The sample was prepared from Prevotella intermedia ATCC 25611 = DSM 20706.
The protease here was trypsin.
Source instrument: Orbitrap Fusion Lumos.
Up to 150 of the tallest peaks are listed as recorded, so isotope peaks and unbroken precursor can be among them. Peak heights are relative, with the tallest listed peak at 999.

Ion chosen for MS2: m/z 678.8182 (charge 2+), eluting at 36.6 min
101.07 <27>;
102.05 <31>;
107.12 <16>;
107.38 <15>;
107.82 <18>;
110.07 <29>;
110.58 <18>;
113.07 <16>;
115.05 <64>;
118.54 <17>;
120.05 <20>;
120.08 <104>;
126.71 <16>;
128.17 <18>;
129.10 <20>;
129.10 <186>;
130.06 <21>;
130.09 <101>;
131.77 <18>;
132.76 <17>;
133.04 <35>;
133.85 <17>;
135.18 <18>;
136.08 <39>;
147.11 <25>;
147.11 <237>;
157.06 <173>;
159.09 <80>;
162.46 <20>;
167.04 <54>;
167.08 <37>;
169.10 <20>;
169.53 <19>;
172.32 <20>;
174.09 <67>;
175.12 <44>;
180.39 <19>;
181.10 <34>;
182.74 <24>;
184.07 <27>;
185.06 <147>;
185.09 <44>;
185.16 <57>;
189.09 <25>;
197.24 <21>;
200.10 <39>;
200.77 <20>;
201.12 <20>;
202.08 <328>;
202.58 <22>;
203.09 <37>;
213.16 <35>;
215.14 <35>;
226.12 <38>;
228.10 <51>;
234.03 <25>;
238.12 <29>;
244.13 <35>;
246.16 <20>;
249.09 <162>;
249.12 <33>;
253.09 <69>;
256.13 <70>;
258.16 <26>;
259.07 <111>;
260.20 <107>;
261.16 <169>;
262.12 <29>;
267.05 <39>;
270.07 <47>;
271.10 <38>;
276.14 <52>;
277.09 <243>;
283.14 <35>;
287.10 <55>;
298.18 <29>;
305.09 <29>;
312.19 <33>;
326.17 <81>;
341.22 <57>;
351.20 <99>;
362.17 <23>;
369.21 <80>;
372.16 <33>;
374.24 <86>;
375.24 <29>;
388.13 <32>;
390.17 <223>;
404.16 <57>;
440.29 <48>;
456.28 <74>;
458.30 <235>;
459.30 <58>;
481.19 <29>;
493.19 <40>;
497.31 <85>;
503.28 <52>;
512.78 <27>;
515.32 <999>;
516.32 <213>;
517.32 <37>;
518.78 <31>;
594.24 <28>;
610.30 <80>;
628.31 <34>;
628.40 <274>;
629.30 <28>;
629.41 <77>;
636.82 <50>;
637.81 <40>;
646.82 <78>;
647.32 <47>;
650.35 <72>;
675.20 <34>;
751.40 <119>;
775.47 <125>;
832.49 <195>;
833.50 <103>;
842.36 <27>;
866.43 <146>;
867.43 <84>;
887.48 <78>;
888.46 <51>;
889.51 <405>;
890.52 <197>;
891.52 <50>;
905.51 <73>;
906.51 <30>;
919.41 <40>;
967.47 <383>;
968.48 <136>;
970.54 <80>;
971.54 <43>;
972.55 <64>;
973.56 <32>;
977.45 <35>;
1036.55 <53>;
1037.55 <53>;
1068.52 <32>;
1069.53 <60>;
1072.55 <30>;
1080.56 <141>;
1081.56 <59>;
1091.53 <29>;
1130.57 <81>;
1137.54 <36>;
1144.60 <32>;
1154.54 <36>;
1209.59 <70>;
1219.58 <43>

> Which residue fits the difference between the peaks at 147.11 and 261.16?
A difference of 114.05 is observed; it matches asparagine (N), residue mass 114.04.

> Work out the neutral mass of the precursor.
1355.622 Da, the result of (m/z minus 1.00728) times 2.

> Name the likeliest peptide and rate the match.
{"M[Oxidation]ELTDTFELNK": "very strong, 99%"}

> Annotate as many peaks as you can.
y8 at 967.47, b2 at 277.09, y1 at 147.11, b3 at 390.17, y1-H2O at 129.10, y2 at 261.16, a2 at 249.09, y7 at 866.43, y9 at 1080.56, y8 M+1 at 968.48, y6 at 751.40, b2-H2O at 259.07, imm F at 120.08, y1-NH3 at 130.09, y3 at 374.24, y7 M+1 at 867.43, b3-CH4SO at 326.17, parent-CH4SO²⁺ at 646.82, y5 at 650.35, y10 at 1209.59, y9 M+1 at 1081.56, y4 at 503.28, parent-CH4SO²⁺ M+1 at 647.32, internal DTFE at 493.19, b8-CH4SO at 919.41, y2-NH3 at 244.13, b3-H2O at 372.16, imm E at 102.05, y3 M+1 at 375.24, a3 at 362.17, a1 at 120.05

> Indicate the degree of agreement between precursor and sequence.
The calculated m/z equals 678.8212; accordingly, the error equals -4.4 ppm.

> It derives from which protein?
Lipocalin-like domain-containing protein (CTM46_08645, A0A2D3LLL1), residues 98 to 108 (shared; other genes: 10).

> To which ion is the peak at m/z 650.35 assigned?
The annotation at m/z 650.35 is y5, which stands for the last 5 residues (FELNK), charge 1+.